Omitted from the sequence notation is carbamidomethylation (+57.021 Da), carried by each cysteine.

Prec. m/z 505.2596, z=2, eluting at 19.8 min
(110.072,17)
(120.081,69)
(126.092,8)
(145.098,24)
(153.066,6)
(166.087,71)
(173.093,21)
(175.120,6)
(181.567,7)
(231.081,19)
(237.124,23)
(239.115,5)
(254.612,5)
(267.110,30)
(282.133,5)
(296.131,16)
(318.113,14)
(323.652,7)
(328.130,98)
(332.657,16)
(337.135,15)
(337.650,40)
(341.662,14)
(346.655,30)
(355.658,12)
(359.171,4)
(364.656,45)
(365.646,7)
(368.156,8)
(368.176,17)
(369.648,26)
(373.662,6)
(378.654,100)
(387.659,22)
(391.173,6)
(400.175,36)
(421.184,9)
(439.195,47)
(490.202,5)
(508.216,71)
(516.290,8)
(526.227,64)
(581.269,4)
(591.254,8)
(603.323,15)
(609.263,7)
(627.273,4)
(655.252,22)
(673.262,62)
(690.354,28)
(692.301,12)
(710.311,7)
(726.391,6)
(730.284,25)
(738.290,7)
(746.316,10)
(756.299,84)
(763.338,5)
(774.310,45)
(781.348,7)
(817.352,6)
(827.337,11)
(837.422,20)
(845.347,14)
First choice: TAFSSGVANR - 0.85; or something else - 0.15
PTMs: none
Mass error: +5.7 ppm
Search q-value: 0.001
Protein's organism: Saccharomyces cerevisiae
Measured neutral mass: 1008.505 Da
Cleavage: one end was not made by the enzyme
Order not shown by the fragments: T1-A2, G6-N9
Fragment annotation:
- y_1+, 175.120
- y_5+, 516.290
- y_6+, 603.323
- y_7+, 690.354
- y_8+, 837.422
- b_2+, 173.093
- a_2+, 145.098
- Imm-F, 120.081

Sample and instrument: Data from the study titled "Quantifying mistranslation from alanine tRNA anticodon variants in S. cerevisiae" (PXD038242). The sample originates from Saccharomyces cerevisiae. Digestion was done with trypsin. The instrument in this experiment was Orbitrap Eclipse; ions were fragmented by HCD.